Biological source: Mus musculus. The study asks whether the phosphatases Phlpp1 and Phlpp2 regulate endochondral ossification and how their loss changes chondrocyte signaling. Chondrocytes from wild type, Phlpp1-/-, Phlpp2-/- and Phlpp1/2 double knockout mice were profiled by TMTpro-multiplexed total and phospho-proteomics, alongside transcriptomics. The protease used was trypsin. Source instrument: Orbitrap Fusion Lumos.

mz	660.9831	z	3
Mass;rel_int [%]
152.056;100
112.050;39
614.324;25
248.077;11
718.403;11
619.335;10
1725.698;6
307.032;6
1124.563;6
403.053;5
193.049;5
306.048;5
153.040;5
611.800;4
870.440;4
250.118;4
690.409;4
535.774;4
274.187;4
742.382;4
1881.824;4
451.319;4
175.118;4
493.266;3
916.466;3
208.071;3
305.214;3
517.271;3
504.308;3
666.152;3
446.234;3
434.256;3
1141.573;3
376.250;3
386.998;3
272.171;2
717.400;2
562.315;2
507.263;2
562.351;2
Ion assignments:
y1	175.118
y2	272.171
y4	446.234
y5	517.271
y6	614.324
y7	742.382
y9	870.440
b1	434.256
b2	562.315
b3	619.335
b4	718.403
b6-H3PO4	916.466
b9-H3PO4	1141.573
a4	690.409
whole tag	305.214
Likeliest peptide: [+304.2071]-EQGVES[+79.9663]PGAQPASSPR [0.99]
Modified residues: a TMTpro tag on the N-terminus and phosphorylation on S6
Monoisotopic mass: 1979.9274 Da
Mass error: +0.0 ppm
Matched intensity: 26%
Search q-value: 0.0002
Protein: Alpha-taxilin (Txlna, Q6PAM1)
Position in protein: 510-525
Taxon: Mus musculus
Order taken from the database: E5-P7, G8-A9